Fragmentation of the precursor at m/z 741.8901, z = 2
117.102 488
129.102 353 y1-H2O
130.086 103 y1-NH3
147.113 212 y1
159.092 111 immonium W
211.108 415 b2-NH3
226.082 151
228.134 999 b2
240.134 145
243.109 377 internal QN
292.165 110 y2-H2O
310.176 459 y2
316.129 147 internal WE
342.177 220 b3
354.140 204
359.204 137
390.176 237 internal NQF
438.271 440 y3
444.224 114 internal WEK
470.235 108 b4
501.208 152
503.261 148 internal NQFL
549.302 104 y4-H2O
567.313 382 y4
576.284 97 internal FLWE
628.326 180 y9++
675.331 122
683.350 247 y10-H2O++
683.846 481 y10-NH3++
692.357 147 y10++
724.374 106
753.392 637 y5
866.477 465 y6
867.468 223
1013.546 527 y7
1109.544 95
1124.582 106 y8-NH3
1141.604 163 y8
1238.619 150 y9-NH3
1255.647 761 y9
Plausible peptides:
1. VQNQFLWEKYK, firm
Precursor error: -0.7 ppm
Intensity explained: 83%

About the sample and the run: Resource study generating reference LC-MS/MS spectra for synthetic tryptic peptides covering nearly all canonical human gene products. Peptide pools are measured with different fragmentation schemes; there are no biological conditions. Recorded for this sample: run type: standard. Acquired with HCD fragmentation. These are synthetic peptides, not a digest.